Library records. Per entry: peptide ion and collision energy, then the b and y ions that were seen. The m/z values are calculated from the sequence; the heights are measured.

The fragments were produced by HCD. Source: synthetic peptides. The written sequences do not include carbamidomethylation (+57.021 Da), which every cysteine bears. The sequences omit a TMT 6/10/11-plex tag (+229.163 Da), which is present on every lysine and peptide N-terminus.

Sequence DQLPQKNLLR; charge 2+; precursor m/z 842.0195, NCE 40
175.119; 49 "y1"
288.203; 6 "y2"
345.197; 78 "b1"
401.287; 8 "y3"
473.256; 100 "b2"
515.330; 10 "y4"
549.353; 19 "y7(2+)"
584.858; 6 "b6(2+)"
586.340; 48 "b3"
605.895; 7 "y8(2+)"
641.880; 22 "b7(2+)"
669.925; 20 "y9(2+)"
683.393; 2 "b4"
698.422; 16 "b8(2+)"
754.964; 8 "b9(2+)"
811.451; 9 "b5"
872.588; 7 "y5"
1000.646; 4 "y6"
1097.699; 79 "y7"
1168.709; 3 "b6"
1210.783; 16 "y8"
1282.752; 7 "b7"
1338.842; 35 "y9"
1395.836; 3 "b8"
1508.920; 15 "b9"

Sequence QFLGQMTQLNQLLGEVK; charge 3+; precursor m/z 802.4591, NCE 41
120.081; 8 "F immonium"
358.229; 25 "b1"
376.276; 72 "y1"
475.344; 43 "y2"
505.297; 38 "b2"
604.387; 14 "y3"
618.381; 55 "b3"
661.408; 86 "y4"
675.403; 31 "b4"
774.492; 50 "y5"
803.461; 100 "b5"
887.576; 12 "y6"
934.502; 36 "b6"
1015.635; 3 "y7"
1035.549; 21 "b7"
1129.678; 4 "y8"
1163.608; 23 "b8"
1276.692; 6 "b9"
1390.735; 3 "b10"

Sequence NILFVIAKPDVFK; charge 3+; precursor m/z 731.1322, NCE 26
344.213; 6 "b1"
376.276; 4 "y1"
417.750; 1 "y5(2+)"
457.297; 11 "b2"
523.344; 4 "y2"
570.381; 9 "b3"
596.379; 8 "y6(2+)"
622.413; 33 "y3"
631.897; 11 "y7(2+)"
679.452; 100 "b8(2+)"
688.439; 11 "y8(2+)"
717.450; 6 "b4"
737.974; 8 "y9(2+)"
785.492; 62 "b10(2+)"
811.508; 15 "y10(2+)"
816.518; 7 "b5"
834.492; 38 "y5"
868.050; 16 "y11(2+)"
924.592; 7 "y12(2+)"
929.602; 5 "b6"
1000.639; 3 "b7"